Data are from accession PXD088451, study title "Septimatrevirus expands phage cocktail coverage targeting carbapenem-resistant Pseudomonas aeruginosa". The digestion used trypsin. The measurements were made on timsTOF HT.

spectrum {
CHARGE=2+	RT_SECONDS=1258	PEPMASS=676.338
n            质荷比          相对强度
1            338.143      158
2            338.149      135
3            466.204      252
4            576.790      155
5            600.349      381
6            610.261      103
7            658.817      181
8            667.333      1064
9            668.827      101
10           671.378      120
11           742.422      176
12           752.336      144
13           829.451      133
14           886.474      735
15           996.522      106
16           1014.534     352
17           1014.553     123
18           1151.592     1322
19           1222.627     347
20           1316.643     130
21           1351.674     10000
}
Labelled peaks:
- y5+, 600.349
- y6+ +A, 671.378
- y7+ +A, 742.422
- y8+ +S, 829.451
- y9+ +G, 886.474
- y10+ +Q, 1014.534
- y11+ +H, 1151.592
- y12+ +A, 1222.627
- b3+ +EAH, 338.143
- b4+ +Q, 466.204
- b6+ +GS, 610.261
- b8+ +AA, 752.336
- y10-H2O+, 996.522
- precursor-H2O++, 667.333
- precursor+, 1351.674
Proposed sequence: EAHQGSAAPVTQR
Confidence: 99%
Modifications: none
Molecular formula: C55H90N20O20
Calculated monoisotopic mass: 1350.6640 Da
Bond coverage: 8 of 12
Neutral mass: 1350.661 Da
Residues whose order the peaks leave open: P9-R13